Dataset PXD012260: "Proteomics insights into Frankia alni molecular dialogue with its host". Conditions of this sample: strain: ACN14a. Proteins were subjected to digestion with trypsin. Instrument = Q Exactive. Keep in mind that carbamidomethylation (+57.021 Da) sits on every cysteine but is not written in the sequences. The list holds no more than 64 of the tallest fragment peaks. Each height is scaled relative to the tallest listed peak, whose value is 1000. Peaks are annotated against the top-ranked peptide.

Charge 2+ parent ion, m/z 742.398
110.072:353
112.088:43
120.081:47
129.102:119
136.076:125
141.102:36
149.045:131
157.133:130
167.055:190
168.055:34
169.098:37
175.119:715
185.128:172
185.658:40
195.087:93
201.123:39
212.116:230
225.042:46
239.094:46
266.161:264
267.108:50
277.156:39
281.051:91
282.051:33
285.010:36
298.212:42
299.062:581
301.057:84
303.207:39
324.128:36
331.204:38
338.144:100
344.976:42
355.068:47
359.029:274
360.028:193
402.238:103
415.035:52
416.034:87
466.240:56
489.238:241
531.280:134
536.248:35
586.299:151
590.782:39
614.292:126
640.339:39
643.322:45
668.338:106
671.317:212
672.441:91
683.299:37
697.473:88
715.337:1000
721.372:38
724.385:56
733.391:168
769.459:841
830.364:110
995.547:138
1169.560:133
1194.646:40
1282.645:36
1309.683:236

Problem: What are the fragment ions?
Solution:
m/z 715.34: y6
m/z 769.46: b7
m/z 175.12: y1
m/z 489.24: y4
m/z 1309.68: b12
m/z 185.13: b2
m/z 733.39: p-H2O²⁺
m/z 995.55: b9
m/z 1169.56: y10-NH3
m/z 157.13: a2
m/z 830.36: y7
m/z 112.09: Imm-R-NH3
m/z 298.21: b3
m/z 1194.65: b11
m/z 201.12: int LS
m/z 1282.65: y11-NH3

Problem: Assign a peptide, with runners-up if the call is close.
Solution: ALLSLRDPEAQDR [99%]